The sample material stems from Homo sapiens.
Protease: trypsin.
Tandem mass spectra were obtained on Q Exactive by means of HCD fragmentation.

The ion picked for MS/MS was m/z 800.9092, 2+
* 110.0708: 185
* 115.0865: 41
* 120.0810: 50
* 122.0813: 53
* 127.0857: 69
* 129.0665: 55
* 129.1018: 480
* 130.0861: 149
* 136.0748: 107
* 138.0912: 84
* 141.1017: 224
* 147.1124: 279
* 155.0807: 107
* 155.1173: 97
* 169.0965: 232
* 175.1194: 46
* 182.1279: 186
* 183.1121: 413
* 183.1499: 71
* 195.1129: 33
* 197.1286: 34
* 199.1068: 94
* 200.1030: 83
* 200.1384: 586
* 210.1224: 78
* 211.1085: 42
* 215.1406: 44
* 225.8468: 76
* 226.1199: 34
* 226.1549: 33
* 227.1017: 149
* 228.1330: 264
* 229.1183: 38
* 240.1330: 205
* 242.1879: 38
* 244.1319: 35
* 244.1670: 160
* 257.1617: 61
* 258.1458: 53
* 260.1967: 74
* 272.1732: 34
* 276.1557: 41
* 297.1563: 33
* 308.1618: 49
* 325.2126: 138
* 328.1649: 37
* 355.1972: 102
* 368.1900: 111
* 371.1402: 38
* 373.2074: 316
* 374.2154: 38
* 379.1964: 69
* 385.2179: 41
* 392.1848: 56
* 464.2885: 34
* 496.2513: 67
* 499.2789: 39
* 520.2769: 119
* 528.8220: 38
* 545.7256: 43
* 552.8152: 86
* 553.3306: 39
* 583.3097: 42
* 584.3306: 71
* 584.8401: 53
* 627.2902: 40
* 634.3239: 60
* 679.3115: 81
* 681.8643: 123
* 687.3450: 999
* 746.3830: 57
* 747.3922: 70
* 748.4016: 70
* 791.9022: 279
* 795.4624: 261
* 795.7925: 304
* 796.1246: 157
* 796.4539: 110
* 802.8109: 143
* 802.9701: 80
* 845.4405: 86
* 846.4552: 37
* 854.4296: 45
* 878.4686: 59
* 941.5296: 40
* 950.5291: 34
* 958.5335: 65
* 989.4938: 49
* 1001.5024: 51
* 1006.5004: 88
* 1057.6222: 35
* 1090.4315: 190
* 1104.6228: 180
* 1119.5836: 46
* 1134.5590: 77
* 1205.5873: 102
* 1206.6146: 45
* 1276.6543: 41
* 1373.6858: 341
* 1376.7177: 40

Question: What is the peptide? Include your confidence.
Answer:
- QVPAAQQMLNFPEK: very strong

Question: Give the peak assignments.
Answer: 120.0810: Imm-F; 129.1018: y1-H2O; 130.0861: y1-NH3; 147.1124: y1; 200.1384: a2; 210.1224: b2-H2O; 211.1085: b2-NH3; 228.1330: b2; 240.1330: int. PAA; 258.1458: y2-H2O; 276.1557: y2; 308.1618: b3-NH3; 355.1972: y3-H2O; 368.1900: int. PAAQ; 373.2074: y3; 379.1964: b4-NH3; 496.2513: int. PAAQQ; 520.2769: y4; 627.2902: int. PAAQQM; 634.3239: y5; 687.3450: y12^2; 747.3922: y6; 791.9022: parent-H2O^2; 854.4296: b8; 1006.5004: y8; 1134.5590: y9; 1205.5873: y10; 1276.6543: y11; 1373.6858: y12

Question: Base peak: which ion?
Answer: Peak m/z 687.3450 -> y12^2: the last 12 residues (PAAQQMLNFPEK), charge 2+.